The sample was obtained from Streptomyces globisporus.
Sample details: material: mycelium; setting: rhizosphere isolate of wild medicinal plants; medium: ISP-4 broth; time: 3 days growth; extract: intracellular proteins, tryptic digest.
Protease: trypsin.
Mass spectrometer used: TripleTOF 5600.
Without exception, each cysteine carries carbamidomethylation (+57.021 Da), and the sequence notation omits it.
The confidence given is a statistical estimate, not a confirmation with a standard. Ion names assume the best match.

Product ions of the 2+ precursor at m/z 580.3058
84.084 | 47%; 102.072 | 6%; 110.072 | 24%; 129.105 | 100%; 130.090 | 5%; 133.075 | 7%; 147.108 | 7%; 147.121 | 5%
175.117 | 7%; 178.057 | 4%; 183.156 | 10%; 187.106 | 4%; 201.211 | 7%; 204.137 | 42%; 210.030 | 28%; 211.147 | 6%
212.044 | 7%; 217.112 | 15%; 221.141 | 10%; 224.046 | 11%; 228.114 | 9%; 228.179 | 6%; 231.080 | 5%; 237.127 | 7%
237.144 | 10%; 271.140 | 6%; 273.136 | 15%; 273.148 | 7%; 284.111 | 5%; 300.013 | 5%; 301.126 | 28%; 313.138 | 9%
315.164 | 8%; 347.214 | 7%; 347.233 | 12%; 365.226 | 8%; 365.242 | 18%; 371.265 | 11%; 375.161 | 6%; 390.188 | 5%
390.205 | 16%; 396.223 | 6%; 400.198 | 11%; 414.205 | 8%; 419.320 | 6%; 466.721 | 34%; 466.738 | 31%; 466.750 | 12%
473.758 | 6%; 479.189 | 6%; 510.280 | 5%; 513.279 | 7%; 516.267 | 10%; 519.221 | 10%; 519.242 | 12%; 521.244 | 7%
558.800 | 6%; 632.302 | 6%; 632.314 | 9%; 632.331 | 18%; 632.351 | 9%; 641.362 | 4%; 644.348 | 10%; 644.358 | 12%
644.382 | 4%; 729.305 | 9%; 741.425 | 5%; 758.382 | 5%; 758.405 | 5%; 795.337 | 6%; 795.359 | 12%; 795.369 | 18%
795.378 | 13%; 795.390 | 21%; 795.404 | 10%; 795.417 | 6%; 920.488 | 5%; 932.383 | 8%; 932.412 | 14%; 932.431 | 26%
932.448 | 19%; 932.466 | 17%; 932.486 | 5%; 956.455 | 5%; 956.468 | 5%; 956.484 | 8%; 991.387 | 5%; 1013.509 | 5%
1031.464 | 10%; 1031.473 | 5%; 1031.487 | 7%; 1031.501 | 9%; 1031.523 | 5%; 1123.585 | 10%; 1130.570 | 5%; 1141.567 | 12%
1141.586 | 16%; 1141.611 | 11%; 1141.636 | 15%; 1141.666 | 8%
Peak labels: 204.137 is y2 +GK, 390.205 is y4 +GE, 519.242 is y5 +E, 632.331 is y6 +I, 795.390 is y7 +Y, 932.448 is y8 +H, 466.721 is y8++, 1031.523 is y9 +V, 516.267 is y9++, 365.226 is b3 +KVH, 956.484 is b8, 1013.509 is b9 +G, 187.106 is y2-NH3, 315.164 is y3-H2O, 211.147 is b2-NH3, 347.214 is b3-H2O, 510.280 is b4-H2O, 400.198 is int VHY, 110.072 is immonium H
Peptide matches: {"KVHYIEGEGK": 0.99}
Mods: none | Monoisotopic mass: 1158.6033 Da | Explained intensity: 23% | Bond coverage: 8 of 9 | Residues the ladder does not order: G7-E8